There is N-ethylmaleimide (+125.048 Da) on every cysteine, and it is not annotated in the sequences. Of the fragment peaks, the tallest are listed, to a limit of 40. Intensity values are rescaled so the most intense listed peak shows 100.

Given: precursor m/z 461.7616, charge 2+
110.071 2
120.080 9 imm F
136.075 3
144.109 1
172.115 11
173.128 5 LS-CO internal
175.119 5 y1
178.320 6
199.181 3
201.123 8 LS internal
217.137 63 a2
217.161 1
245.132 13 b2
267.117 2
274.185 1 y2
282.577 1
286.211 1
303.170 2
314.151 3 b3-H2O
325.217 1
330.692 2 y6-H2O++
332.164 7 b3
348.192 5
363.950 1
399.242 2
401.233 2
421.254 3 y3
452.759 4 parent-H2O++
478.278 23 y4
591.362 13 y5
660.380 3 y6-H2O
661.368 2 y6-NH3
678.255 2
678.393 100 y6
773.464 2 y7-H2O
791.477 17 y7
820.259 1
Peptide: MLSLGFVR 0.99
Mods: none; Theoretical neutral mass: 921.5106 Da; Intensity explained: 86%; Cleavages seen: 7 of 7; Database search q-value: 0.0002; Measured neutral mass: 921.509 Da; Residues whose order the peaks leave open: none

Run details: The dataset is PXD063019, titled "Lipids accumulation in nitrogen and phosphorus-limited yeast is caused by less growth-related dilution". The study's record names Yarrowia lipolytica and Rhodotorula toruloides. Protein digestion was performed with trypsin. Precursor fragmentation: HCD.